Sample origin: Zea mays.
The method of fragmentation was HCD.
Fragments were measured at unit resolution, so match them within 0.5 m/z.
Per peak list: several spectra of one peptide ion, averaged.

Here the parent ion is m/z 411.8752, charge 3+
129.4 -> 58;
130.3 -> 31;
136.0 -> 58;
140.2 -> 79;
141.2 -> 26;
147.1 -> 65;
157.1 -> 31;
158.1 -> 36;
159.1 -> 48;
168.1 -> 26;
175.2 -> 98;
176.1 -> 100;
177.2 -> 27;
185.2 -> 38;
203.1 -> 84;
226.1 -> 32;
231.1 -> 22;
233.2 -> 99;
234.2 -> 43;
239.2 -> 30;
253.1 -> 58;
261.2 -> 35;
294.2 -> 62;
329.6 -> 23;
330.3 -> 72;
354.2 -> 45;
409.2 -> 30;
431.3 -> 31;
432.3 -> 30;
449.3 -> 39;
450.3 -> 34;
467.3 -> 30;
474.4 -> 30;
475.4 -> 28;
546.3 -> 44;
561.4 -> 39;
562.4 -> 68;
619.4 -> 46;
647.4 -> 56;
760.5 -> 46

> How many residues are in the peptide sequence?
Number of residues: 11.

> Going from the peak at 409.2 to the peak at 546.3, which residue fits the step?
For a gap of 137.1, the match is histidine (H), with residue mass 137.1.

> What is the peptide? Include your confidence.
{"TEGSVLTHDFK": "99%"}

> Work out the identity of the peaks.
147.1 (y1), 203.1 (a2), 231.1 (b2), 294.2 (y2), 409.2 (y3), 546.3 (y4), 647.4 (y5), 760.5 (y6)

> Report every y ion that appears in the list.
y1, y2, y3, y4, y5 and y6.

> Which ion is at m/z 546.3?
m/z: 546.3 | Ion: y4 | Description: the last 4 residues (HDFK), charge 1+